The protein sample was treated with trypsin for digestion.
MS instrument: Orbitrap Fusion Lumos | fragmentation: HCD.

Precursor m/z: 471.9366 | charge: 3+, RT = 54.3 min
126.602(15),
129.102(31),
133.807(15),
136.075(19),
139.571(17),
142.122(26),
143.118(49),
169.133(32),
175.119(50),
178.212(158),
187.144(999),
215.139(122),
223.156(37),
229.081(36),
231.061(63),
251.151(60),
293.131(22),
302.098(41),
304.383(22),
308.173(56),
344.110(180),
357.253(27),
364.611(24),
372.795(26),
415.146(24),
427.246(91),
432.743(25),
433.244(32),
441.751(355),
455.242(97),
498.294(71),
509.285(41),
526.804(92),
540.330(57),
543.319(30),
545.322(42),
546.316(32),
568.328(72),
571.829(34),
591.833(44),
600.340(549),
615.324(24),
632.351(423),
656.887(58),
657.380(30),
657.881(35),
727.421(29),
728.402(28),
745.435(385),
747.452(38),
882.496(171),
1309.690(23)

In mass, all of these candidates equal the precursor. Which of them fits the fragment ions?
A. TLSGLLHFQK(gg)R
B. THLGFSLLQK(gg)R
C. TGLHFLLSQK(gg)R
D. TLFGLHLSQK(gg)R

D, sequence TLFGLHLSQK(gg)R. A count of matched b and y ions gives 5 for A, 3 for B, 6 for C and 11 for D.

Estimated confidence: 99%
Fragment annotation:
- y1+, 175.12
- a2+, 187.14
- b2+, 215.14
- internal LH-CO, 223.16
- internal LH, 251.15
- internal GLH, 308.17
- y6-H2O++, 432.74
- y6++, 441.75
- internal FGLH, 455.24
- y7++, 498.29
- y8++, 526.80
- y3+, 545.32
- y9-NH3++, 591.83
- y9++, 600.34
- y4-NH3+, 615.32
- y4+, 632.35
- y10++, 656.89
- y5-H2O+, 727.42
- y5-NH3+, 728.40
- y5+, 745.44
- y6+, 882.50